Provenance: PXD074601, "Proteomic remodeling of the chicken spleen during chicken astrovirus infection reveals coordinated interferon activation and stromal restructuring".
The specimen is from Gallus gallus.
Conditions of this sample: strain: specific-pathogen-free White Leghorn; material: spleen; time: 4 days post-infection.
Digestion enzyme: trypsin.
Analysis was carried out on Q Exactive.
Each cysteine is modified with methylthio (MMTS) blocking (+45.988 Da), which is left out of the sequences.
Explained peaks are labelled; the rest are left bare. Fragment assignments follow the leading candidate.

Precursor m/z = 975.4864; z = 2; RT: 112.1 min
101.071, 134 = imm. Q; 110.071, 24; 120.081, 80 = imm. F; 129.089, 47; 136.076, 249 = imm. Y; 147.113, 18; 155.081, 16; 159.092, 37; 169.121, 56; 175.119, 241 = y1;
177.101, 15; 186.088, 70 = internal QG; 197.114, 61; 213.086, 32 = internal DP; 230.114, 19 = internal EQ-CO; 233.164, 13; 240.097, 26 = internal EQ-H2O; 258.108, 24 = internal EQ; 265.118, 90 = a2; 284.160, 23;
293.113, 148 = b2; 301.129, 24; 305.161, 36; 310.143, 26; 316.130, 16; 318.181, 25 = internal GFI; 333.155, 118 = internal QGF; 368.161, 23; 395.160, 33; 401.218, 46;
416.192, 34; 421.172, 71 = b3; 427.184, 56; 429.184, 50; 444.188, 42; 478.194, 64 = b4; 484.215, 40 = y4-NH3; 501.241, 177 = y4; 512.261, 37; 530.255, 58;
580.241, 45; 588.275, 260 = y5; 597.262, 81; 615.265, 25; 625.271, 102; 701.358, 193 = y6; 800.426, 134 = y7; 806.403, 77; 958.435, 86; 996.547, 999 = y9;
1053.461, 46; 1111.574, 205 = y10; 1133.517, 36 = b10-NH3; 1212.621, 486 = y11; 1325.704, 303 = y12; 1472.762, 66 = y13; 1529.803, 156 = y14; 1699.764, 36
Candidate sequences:
* YEQGFITDPVVLSPNDR (secure)
PTMs: none
Molecular formula: C87H132N22O29
Monoisotopic mass: 1948.9531 Da
Mass error: +2.7 ppm
Share of listed intensity explained: 78%
Bond coverage: 12 of 16
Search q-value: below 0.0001
Measured neutral mass: 1948.958 Da
Order not shown by the fragments: Y1-E2, P9-V10, P14-D16